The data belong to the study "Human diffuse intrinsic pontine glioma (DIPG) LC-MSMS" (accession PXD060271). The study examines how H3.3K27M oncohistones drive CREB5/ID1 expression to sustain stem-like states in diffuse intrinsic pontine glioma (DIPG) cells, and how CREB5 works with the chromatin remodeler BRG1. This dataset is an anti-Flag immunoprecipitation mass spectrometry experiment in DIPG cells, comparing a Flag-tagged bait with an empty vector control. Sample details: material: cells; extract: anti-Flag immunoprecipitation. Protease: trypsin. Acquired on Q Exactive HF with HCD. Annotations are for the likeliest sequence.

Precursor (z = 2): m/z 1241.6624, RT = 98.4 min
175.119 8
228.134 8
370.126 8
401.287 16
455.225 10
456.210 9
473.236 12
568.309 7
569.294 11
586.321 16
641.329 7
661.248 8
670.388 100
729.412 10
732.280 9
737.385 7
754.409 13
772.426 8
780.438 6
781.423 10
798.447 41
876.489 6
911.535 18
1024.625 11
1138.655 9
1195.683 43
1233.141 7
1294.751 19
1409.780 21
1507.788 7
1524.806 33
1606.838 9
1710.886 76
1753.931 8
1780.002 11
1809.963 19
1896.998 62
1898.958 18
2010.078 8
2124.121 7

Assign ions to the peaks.
175.119 (y1) | 228.134 (int(IN)) | 401.287 (y3) | 455.225 (b5-H2O) | 456.210 (b5-NH3) | 473.236 (b5) | 568.309 (b6-H2O) | 569.294 (b6-NH3) | 586.321 (b6) | 670.388 (y6) | 754.409 (b8-H2O) | 772.426 (b8) | 780.438 (y7-H2O) | 781.423 (y7-NH3) | 798.447 (y7) | 911.535 (y8) | 1024.625 (y9) | 1138.655 (y10) | 1195.683 (y11) | 1233.141 (parent-NH3++) | 1294.751 (y12) | 1409.780 (y13) | 1507.788 (y14-NH3) | 1524.806 (y14) | 1710.886 (y15) | 1809.963 (y16) | 1896.998 (y17) | 2010.078 (y18) | 2124.121 (y19)

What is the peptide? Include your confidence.
TGSINISVWDDVGNLIQPGDIIR
How sure: high, 99%

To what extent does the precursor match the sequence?
Referenced to the computed m/z of 1241.6505, the error is +9.6 ppm.